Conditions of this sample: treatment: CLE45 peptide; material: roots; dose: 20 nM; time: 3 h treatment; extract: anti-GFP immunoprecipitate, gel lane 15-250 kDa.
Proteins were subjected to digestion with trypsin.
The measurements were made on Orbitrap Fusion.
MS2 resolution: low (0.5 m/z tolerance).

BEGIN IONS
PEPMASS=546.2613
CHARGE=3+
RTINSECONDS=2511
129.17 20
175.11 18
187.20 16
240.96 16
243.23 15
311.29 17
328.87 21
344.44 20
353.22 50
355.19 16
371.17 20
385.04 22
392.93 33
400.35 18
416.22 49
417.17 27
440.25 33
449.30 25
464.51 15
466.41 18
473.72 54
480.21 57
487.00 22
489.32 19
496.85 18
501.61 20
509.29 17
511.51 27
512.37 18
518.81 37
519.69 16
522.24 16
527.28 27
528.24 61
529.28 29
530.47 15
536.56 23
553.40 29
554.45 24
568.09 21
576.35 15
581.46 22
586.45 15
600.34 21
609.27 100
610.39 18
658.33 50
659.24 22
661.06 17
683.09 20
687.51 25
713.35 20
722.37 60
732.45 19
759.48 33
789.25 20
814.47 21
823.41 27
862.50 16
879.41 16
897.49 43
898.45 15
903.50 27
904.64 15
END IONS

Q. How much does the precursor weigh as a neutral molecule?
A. 1635.762 Da, from (m/z − 1.00728) × 3.

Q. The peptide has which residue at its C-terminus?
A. R, that is, arginine.

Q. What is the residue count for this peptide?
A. Number of residues: 14.

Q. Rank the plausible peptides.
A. LPDLNC[Carbamidomethyl]TTIESAM[Oxidation]R - very strong, 99%

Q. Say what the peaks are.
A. y(5) at 609.27, y(6) at 722.37, y(4) at 480.21, b(12)^2+ at 658.33, b(5) at 553.40, y(7) at 823.41, b(7) at 814.47, b(6) at 713.35, y(1) at 175.11, y(5) iso1 at 610.39

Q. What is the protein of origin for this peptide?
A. Large ribosomal subunit protein uL11c (RPL11, Q9MAP3), residues 182 to 195 (other genes whose proteins hold it: 2).

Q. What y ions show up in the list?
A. y1, y4, y5, y6 and y7.